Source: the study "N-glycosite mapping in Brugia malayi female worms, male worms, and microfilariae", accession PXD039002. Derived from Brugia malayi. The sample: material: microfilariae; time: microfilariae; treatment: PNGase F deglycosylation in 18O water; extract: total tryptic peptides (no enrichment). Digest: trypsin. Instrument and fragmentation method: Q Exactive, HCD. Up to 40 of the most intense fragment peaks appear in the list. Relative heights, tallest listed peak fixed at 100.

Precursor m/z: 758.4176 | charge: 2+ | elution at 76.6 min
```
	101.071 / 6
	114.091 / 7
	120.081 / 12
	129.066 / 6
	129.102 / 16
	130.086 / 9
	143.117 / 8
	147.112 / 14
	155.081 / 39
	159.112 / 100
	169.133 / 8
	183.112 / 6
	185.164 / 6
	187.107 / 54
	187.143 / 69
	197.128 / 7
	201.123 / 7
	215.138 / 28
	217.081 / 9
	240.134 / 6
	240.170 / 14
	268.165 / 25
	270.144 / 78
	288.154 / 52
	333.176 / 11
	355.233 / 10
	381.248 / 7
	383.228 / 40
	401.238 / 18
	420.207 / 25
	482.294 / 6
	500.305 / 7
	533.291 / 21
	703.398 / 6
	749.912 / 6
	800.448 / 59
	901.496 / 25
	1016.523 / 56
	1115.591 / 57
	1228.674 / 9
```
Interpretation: SVTIVDTPGILSGEK
Assignment confidence: 0.99
PTMs: none | Chemical formula: C66H114N16O24 | Theoretical neutral mass: 1514.8192 Da | Error: +1.0 ppm | Share of listed intensity explained: 91% | Bonds covered: 11 of 14 | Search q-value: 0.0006 | Source protein: BMA-RME-1, isoform b (Bma-rme-1, A0A1I9G8A8) | Protein positions: 157-171 | Order not shown by the fragments: S1-V2, G9-I10, G13-E14
Peak annotations:
* 129.10 = y1-H2O
* 130.09 = y1-NH3
* 147.11 = y1
* 155.08 = int(PG)
* 159.11 = a2
* 183.11 = int(VT-H2O)
* 187.11 = b2
* 187.14 = int(TI-CO)
* 197.13 = int(TI-H2O)
* 201.12 = int(VT)
* 215.14 = int(TI)
* 217.08 = int(DT)
* 268.17 = int(PGI)
* 270.14 = b3-H2O
* 288.15 = b3
* 333.18 = y3
* 381.25 = int(PGIL)
* 383.23 = b4-H2O
* 401.24 = b4
* 420.21 = y4
* 482.29 = b5-H2O
* 500.31 = b5
* 533.29 = y5
* 703.40 = y7
* 800.45 = y8
* 901.50 = y9
* 1016.52 = y10
* 1115.59 = y11
* 1228.67 = y12